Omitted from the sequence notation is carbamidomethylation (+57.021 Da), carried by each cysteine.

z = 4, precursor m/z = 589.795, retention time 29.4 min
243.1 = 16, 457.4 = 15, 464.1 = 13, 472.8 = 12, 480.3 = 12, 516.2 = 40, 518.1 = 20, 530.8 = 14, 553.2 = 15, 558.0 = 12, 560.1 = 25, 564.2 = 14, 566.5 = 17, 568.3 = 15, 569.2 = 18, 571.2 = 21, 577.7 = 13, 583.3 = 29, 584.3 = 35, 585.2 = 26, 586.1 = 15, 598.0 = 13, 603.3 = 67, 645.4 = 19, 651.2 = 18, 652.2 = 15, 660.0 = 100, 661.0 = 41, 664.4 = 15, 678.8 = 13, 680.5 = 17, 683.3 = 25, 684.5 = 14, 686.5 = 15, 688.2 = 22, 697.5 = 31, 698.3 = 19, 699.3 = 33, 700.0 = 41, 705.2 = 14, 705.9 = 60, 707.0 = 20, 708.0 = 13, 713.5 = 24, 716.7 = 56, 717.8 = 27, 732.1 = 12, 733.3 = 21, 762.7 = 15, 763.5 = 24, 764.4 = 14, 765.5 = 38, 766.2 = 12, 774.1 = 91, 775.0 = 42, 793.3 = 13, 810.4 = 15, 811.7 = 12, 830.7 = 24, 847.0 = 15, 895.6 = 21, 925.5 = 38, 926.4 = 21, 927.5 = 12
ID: NKPPMELDLNSSSEDNKPGKR
ID confidence: 0.99
Could also be: n/a
Chemical formula: C97H162N30O36S
Calculated monoisotopic mass: 2355.1489 Da
Matched intensity: 28%
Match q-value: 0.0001
Taxon: Homo sapiens
Neutral mass: 2355.151 Da
Order not fixed by the main ion series: N1-K2, P3-E6, N10-D15, N16-K17, P18-R21
Ion assignments: {"243.1": "b2", "457.4": "y4", "660.0": "y12++", "697.5": "b6", "699.3": "y6", "716.7": "y13++", "774.1": "y14++", "810.4": "b7", "830.7": "y15++", "925.5": "b8", "926.4": "b8 13C"}

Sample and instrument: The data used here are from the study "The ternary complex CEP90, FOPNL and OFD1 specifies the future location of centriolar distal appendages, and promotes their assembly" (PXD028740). The sample under study is from Homo sapiens. Sample conditions: strain: HEK293 Flp-In T-REx; material: centrosome-nucleus complexes; extract: streptavidin pull-down (BioID). The digestion used trypsin. Acquired on Orbitrap Fusion with CID. Low-resolution MS/MS; allow 0.5 m/z on fragment masses.